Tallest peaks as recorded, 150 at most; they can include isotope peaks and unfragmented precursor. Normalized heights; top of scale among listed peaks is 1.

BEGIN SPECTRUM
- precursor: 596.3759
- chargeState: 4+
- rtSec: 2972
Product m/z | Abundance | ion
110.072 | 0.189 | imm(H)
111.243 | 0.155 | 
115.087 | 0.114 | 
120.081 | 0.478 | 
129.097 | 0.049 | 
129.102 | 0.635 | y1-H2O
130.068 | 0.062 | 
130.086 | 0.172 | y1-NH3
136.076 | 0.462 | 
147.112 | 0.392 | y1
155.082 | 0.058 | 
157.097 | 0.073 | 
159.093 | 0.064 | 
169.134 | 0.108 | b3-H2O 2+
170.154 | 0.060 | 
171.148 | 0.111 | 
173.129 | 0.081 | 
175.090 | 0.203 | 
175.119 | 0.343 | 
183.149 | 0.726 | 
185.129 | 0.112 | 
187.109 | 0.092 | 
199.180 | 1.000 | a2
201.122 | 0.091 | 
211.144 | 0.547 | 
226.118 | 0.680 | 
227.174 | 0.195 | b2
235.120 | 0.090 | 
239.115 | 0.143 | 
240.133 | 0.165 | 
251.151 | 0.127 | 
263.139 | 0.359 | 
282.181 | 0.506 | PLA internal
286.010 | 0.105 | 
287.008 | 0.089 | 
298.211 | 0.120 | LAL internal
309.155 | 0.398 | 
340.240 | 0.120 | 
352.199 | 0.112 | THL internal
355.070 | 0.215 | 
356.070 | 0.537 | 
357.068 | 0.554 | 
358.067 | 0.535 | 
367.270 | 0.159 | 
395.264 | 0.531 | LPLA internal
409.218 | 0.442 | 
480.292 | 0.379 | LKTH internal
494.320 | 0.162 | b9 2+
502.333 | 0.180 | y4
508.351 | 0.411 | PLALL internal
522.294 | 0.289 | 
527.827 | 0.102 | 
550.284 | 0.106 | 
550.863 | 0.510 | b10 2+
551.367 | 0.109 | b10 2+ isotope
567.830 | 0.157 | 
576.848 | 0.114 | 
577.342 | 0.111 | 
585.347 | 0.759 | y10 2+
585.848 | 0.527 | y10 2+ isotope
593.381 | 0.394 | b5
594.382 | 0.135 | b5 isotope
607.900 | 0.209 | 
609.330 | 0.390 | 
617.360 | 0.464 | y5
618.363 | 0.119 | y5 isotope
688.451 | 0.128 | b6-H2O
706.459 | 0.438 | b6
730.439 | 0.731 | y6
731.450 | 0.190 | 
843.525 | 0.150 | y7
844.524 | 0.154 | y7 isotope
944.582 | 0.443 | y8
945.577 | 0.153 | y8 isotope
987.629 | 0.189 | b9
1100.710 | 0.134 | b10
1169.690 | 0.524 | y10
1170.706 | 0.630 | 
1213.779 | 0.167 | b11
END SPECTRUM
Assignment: LLKTHLPLALLPQTLLDQKVK (confidence 0.99)
Modifications: none
Formula: C112H196N28O28
Monoisotopic mass: 2381.4774 Da
Explained intensity: 51%
Order not fixed by the main ion series: K3-H5, P7-A9, P12-Q13, Q18-V20

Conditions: The biological material was derived from Homo sapiens. The digest was prepared with trypsin. Frag. method: HCD.